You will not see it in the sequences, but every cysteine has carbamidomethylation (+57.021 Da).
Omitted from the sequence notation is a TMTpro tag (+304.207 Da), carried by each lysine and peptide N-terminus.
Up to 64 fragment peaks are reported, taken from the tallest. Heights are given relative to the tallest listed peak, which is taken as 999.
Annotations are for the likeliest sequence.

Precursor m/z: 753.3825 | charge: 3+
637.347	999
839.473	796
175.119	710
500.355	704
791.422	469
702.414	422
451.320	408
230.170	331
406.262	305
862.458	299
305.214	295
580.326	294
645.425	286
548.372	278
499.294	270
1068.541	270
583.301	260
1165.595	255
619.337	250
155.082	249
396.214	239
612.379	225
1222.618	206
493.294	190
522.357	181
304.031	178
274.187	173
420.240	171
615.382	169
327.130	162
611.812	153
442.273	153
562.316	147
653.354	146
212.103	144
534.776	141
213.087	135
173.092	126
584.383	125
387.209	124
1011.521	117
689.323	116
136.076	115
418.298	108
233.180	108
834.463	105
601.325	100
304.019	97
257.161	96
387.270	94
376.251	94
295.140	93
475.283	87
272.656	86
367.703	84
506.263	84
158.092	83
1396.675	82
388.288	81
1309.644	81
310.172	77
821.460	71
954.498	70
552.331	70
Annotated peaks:
| m/z | ion |
|---|---|
| 175.119 | y1 +R |
| 274.187 | y2 +V |
| 387.270 | y3 +I |
| 500.355 | y4 +L |
| 615.382 | y5 +D |
| 702.414 | y6 +S |
| 839.473 | y7 +H |
| 420.240 | y7²⁺ |
| 954.498 | y8 +D |
| 1011.521 | y9 +G |
| 506.263 | y9²⁺ |
| 1068.541 | y10 +G |
| 534.776 | y10²⁺ |
| 1165.595 | y11 +P |
| 583.301 | y11²⁺ |
| 1222.618 | y12 +G |
| 611.812 | y12²⁺ |
| 1309.644 | y13 +S |
| 1396.675 | y14 +S |
| 406.262 | b1 +T |
| 493.294 | b2 +S |
| 580.326 | b3 +S |
| 637.347 | b4 +G |
| 791.422 | b6 +PG |
| 862.458 | b7 +A |
| 158.092 | y1-NH3 |
| 257.161 | y2-NH3 |
| 821.460 | y7-H2O |
| 475.283 | b2-H2O |
| 562.316 | b3-H2O |
| 619.337 | b4-H2O |
| 552.331 | a3 |
| 834.463 | a7 |
| 155.082 | GP internal |
| 212.103 | GPG internal |
| 327.130 | PGGD internal |
| 305.214 | intact tag |
ID: TSSGPGASSGPGGDHSDLIVR (prob. 99%)
Modifications: only the fixed ones; Calculated mass: 2257.1259 Da; Matched intensity: 68%; Species: Rattus norvegicus; Measured neutral mass: 2257.126 Da; Residues whose order the peaks leave open: P5-G6

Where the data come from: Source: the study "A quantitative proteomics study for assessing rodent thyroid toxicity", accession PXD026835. The sample was obtained from Rattus norvegicus. Recorded for this sample: strain: Wistar (RjHan:WI), male; material: liver; fraction: 2. Digestion enzyme: trypsin. Fragmentation by HCD; spectra measured on Q Exactive HF.